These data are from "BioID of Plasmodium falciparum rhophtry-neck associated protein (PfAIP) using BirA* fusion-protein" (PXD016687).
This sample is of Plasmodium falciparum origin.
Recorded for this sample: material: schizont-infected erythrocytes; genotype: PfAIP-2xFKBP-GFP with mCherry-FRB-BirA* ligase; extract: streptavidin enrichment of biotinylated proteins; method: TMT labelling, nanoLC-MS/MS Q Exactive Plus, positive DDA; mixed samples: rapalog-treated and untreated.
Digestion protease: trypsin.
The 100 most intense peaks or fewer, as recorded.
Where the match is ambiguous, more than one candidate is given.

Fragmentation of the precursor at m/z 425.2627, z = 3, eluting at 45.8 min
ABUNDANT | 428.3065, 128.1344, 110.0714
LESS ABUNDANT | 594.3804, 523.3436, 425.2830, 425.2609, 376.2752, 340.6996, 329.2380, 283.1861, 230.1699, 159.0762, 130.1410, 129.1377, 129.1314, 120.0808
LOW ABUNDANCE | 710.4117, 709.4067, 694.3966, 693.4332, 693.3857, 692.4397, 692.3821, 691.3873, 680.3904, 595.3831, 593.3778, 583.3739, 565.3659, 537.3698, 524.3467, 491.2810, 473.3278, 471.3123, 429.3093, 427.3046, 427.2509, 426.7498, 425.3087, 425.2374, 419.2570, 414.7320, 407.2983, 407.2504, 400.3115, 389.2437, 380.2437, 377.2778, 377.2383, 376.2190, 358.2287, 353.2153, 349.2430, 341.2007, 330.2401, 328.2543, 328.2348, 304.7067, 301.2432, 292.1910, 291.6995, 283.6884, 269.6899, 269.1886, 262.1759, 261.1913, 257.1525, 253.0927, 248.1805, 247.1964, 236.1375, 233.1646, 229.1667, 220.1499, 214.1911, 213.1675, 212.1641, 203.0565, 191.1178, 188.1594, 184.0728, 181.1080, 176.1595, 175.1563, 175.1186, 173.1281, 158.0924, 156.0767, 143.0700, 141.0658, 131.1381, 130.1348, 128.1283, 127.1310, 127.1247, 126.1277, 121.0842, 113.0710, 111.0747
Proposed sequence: [+229.1629]-VVHN[+0.9840]AFK[+229.1629]
Assignment confidence: 98%
PTMs: a TMT 6/10/11-plex tag on the N-terminus, deamidation on N4 and a TMT 6/10/11-plex tag on K7 | Chemical formula: C54[13C]8H98N12[15N]2O14 | Calculated mass: 1272.7596 Da | Explained intensity: 80% | Cleavages seen: 6 of 6 | From protein: Eukaryotic translation initiation factor 2-alpha kinase PK4 (PK4, C6KTB8) | Residues: 1543-1549 | Organism: Plasmodium falciparum
What each peak is: imm(H) 110.07; imm(H)+i 111.07; imm(F) 120.08; imm(F)+i 121.08; tag reporter 126.13; tag reporter 127.12; tag reporter 127.13; tag reporter 128.13; tag reporter 128.13; tag reporter 129.13; tag reporter 129.14; tag reporter 130.13; tag reporter 130.14; tag reporter 131.14; whole tag 230.17; internal-HN[+0.9840] 253.09; y2²⁺ 262.18; b3²⁺ 283.19; b3²⁺+i 283.69; a1 301.24; b1 329.24; b1+i 330.24; b4²⁺ 340.70; b4²⁺+i 341.20; b5²⁺ 376.22; y1 376.28; y1+i 377.28; a2 400.31; precursor-H2O³⁺ 419.26; precursor³⁺ 425.26; b2 428.31; b2+i 429.31; y2 523.34; y2+i 524.35; a3 537.37; b3 565.37; y3 594.38; y3+i 595.38; b4 680.39; y4-NH3 692.38; y4-NH3+i 693.39; y4 709.41; y4+i 710.41